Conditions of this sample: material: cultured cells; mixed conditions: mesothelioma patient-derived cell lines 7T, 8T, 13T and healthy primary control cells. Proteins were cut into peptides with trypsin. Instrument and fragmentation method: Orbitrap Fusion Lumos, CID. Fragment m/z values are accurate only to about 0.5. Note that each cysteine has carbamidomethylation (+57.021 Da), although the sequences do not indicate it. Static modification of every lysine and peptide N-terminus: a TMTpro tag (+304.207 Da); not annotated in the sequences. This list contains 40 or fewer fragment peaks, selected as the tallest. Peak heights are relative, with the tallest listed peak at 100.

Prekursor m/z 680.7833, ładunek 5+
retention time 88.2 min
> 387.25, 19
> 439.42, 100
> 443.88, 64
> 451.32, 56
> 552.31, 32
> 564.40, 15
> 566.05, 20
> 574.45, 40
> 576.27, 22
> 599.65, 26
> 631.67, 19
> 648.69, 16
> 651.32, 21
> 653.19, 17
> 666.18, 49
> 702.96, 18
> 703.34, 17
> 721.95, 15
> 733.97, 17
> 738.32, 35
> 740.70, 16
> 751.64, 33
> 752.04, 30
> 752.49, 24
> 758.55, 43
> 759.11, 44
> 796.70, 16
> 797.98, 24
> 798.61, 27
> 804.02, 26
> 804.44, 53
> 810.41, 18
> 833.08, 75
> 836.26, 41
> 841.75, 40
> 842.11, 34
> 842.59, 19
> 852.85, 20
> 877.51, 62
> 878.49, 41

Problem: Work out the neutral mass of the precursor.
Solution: Take the m/z, subtract 1.00728, multiply what remains by 5, and you get 3398.880 Da.

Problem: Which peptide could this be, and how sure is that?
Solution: SALQSINEWAAQTTDGKLPEVTK (confident, 99%)

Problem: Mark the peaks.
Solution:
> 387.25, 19 [n/a]
> 439.42, 100 [n/a]
> 443.88, 64 [n/a]
> 451.32, 56 [y_1]
> 552.31, 32 [y_2]
> 564.40, 15 [n/a]
> 566.05, 20 [n/a]
> 574.45, 40 [n/a]
> 576.27, 22 [b_3]
> 599.65, 26 [y_11+++]
> 631.67, 19 [n/a]
> 648.69, 16 [n/a]
> 651.32, 21 [y_3]
> 653.19, 17 [n/a]
> 666.18, 49 [y_13+++]
> 702.96, 18 [n/a]
> 703.34, 17 [n/a]
> 721.95, 15 [n/a]
> 733.97, 17 [n/a]
> 738.32, 35 [b_11++]
> 740.70, 16 [n/a]
> 751.64, 33 [n/a]
> 752.04, 30 [y_15+++]
> 752.49, 24 [n/a]
> 758.55, 43 [n/a]
> 759.11, 44 [n/a]
> 796.70, 16 [n/a]
> 797.98, 24 [y_9++]
> 798.61, 27 [n/a]
> 804.02, 26 [n/a]
> 804.44, 53 [n/a]
> 810.41, 18 [n/a]
> 833.08, 75 [y_17+++]
> 836.26, 41 [n/a]
> 841.75, 40 [n/a]
> 842.11, 34 [n/a]
> 842.59, 19 [n/a]
> 852.85, 20 [b_13++]
> 877.51, 62 [y_5]
> 878.49, 41 [y_5 iso1]

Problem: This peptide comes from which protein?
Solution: Serpin H1 (SERPINH1, P50454), residues 168 to 190.

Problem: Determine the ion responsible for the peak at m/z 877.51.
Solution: That peak, m/z 877.51, is y_5: the last 5 residues (PEVTK), charge 1+.

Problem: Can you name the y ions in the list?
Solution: y1, y2, y3, y5, y9, y11, y13, y15 and y17.

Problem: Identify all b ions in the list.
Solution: b3, b11 and b13.